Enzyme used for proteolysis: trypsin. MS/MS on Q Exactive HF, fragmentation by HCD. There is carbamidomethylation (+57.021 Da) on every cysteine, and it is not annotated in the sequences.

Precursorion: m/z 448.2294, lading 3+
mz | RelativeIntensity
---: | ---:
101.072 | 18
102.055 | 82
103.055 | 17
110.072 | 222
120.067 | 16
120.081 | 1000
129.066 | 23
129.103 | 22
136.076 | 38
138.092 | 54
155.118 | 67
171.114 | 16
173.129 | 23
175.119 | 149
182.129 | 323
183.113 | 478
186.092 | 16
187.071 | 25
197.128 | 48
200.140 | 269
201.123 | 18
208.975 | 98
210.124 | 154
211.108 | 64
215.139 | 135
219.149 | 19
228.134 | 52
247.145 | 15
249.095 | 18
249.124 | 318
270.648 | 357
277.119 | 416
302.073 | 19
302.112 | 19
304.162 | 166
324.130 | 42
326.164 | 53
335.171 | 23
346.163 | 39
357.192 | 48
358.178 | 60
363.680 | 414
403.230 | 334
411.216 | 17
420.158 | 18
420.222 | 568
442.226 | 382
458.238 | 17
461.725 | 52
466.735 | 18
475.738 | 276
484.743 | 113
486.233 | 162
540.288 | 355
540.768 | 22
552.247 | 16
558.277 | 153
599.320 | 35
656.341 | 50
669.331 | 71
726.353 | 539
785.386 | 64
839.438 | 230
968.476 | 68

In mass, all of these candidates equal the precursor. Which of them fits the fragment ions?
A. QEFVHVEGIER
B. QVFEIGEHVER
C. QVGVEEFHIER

Result: B, QVFEIGEHVER.

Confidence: 99%
Fragment ions:
120.081  immonium F
420.222  y7++
726.353  y6
277.119  int FE
363.680  y6++
442.226  prec-H2O+++
270.648  y4++
540.288  y4
403.230  y3
249.124  int FE-CO
475.738  y8-H2O++
200.140  a2
839.438  y7
110.072  immonium H
304.162  y2
486.233  b4-H2O
210.124  b2-H2O
558.277  y9++
175.119  y1
484.743  y8++
102.055  immonium E
669.331  y5
968.476  y8
785.386  b7-H2O
211.108  b2-NH3
358.178  b3-NH3
326.164  y5-H2O++
228.134  b2
461.725  b8-H2O++
656.341  b6-H2O
357.192  b3-H2O
324.130  int GEH
599.320  b5-H2O
187.071  int GE
335.171  y5++
219.149  int VF-CO
101.072  a1
411.216  y7-H2O++
171.114  int IG
247.145  int VF